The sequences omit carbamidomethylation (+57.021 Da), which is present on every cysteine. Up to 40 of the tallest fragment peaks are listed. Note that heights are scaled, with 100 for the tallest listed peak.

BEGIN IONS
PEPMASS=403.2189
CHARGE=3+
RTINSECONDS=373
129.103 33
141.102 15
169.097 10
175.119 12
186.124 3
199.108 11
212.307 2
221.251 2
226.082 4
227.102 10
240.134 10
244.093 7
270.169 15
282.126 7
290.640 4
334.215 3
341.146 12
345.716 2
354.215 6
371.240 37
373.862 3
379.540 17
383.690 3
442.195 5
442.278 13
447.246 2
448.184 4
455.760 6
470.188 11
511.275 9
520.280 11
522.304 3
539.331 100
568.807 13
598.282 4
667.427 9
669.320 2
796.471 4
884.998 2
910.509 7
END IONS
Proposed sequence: APENEKPAPVR (prob. 99%)
Molecular formula: C52H86N16O17
Monoisotopic mass: 1206.6357 Da
Precursor error: -0.7 ppm
Share of listed intensity explained: 83%
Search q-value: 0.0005
Protein match: Small ribosomal subunit protein uS19 (RPS15, Q01855)
Termini: one end was not made by the enzyme
Peak labels:
mz,ion
175.119,y1
371.240,y3
186.124,y3++
442.278,y4
539.331,y5
270.169,y5++
667.427,y6
334.215,y6++
796.471,y7
910.509,y8
455.760,y8++
520.280,y9++
568.807,y10++
379.540,y10+++
169.097,b2
669.320,b6
383.690,b7++
354.215,y3-NH3
522.304,y5-NH3
447.246,y8-NH3++
511.275,y9-H2O++
141.102,a2
199.108,internal-PE-CO
226.082,internal-EN-H2O
227.102,internal-PE
244.093,internal-EN
341.146,internal-PEN
470.188,internal-PENE
598.282,internal-PENEK

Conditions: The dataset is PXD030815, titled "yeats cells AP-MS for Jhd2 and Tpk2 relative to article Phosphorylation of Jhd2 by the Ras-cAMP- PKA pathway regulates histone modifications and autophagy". The sample originates from Saccharomyces cerevisiae. Experimental condition: material: affinity-purified protein complexes from cell lysate; medium: YPD rich medium; time: grown to OD600 1.0; extract: anti-FLAG or IgG bead affinity purification, on-bead trypsin digest. The digest was prepared with trypsin. Measured on Q Exactive HF (HCD).